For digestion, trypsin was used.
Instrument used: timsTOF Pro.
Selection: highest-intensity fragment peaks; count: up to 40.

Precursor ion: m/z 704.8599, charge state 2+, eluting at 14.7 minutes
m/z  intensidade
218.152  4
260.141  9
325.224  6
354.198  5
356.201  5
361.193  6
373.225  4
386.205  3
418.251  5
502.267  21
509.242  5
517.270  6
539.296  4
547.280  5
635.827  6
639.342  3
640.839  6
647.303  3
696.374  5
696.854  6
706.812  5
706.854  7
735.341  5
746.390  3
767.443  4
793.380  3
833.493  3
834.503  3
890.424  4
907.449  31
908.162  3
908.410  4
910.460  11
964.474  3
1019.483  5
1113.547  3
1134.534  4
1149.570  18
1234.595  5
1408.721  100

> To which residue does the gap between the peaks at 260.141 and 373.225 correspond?
Peak-to-peak difference 113.084; matches leucine or isoleucine (L/I), residue mass 113.084.

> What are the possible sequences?
MKLEPYTEELR
How sure: 0.99
Also possible: none

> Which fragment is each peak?
b2 at 260.141, b3-NH3 at 356.201, b3 at 373.225, b4 at 502.267, y10++ at 639.342, y7-NH3 at 890.424, y7 at 907.449, y9 at 1149.570, b10 at 1234.595

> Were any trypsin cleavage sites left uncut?
Yes: after K2 (1 in all).

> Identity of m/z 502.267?
m/z 502.267 is due to b4, that is, the first 4 residues (MKLE), charge 1+.